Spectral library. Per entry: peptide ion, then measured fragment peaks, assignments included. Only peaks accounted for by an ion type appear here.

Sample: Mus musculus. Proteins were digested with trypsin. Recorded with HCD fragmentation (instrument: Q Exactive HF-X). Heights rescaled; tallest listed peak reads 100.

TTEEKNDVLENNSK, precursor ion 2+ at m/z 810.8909
```
Masse 129.102 Int. 100 (y1-H2O)
Masse 130.086 Int. 43 (y1-NH3)
Masse 147.113 Int. 58 (y1)
Masse 175.106 Int. 17 (a2)
Masse 185.092 Int. 44 (b2-H2O)
Masse 203.102 Int. 41 (b2)
Masse 234.144 Int. 48 (y2)
Masse 314.134 Int. 42 (b3-H2O)
Masse 332.145 Int. 16 (b3)
Masse 348.186 Int. 24 (y3)
Masse 444.224 Int. 16 (y4-H2O)
Masse 461.185 Int. 17 (b4)
Masse 462.231 Int. 46 (y4)
Masse 591.273 Int. 30 (y5)
Masse 687.328 Int. 13 (y6-NH3)
Masse 704.357 Int. 56 (y6)
Masse 801.885 Int. 25 (precursor-H2O^2)
Masse 802.371 Int. 36 (precursor-NH3^2)
Masse 818.358 Int. 27 (b7)
Masse 917.427 Int. 19 (b8)
Masse 918.446 Int. 29 (y8)
Masse 1032.488 Int. 80 (y9)
Masse 1160.583 Int. 42 (y10)
Masse 1289.645 Int. 23 (y11)
Masse 1418.656 Int. 17 (y12)
```
Confidence in the match: 0.99

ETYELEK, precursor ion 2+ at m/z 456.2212
```
Masse 74.061 Int. 17 (immonium T)
Masse 84.045 Int. 29 (immonium E-H2O)
Masse 84.081 Int. 45 (immonium K-NH3)
Masse 86.097 Int. 91 (immonium L/I)
Masse 129.102 Int. 61 (y1-H2O)
Masse 136.076 Int. 100 (immonium Y)
Masse 147.113 Int. 40 (y1)
Masse 213.087 Int. 10 (b2-H2O)
Masse 258.145 Int. 14 (y2-H2O)
Masse 276.157 Int. 12 (y2)
Masse 389.239 Int. 13 (y3)
Masse 500.269 Int. 6 (y4-H2O)
Masse 518.284 Int. 10 (y4)
Masse 681.343 Int. 6 (y5)
Masse 782.397 Int. 4 (y6)
```
Confidence in the match: 0.99

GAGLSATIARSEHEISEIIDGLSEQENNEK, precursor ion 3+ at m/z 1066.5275
```
Masse 258.145 Int. 10 (y2-H2O)
Masse 271.177 Int. 16 (a4)
Masse 299.171 Int. 6 (b4)
Masse 330.168 Int. 5 (int. EIS)
Masse 386.202 Int. 5 (b5)
Masse 390.200 Int. 8 (y3)
Masse 504.241 Int. 19 (y4)
Masse 626.327 Int. 22 (b13^2)
Masse 633.284 Int. 14 (y5)
Masse 690.846 Int. 97 (b14^2)
Masse 747.388 Int. 52 (b15^2)
Masse 761.342 Int. 16 (y6)
Masse 790.905 Int. 28 (b16^2)
Masse 846.411 Int. 74 (b17-H2O^2)
Masse 855.427 Int. 100 (b17^2)
Masse 911.969 Int. 69 (b18^2)
Masse 968.512 Int. 25 (b19^2)
Masse 977.416 Int. 61 (y8)
Masse 1026.026 Int. 36 (b20^2)
Masse 1111.082 Int. 15 (b22^2)
Masse 1114.585 Int. 21 (b12)
Masse 1147.524 Int. 75 (y10)
Masse 1251.650 Int. 14 (b13)
Masse 1262.549 Int. 89 (y11)
Masse 1375.636 Int. 73 (y12)
Masse 1380.685 Int. 16 (b14)
Masse 1450.194 Int. 16 (y26^2)
Masse 1488.717 Int. 24 (y13)
Masse 1600.741 Int. 4 (y14-NH3)
Masse 1617.767 Int. 11 (y14)
Masse 1687.766 Int. 5 (y15-NH3)
Masse 1704.798 Int. 27 (y15)
Masse 1709.826 Int. 7 (b17)
```
Confidence in the match: 0.99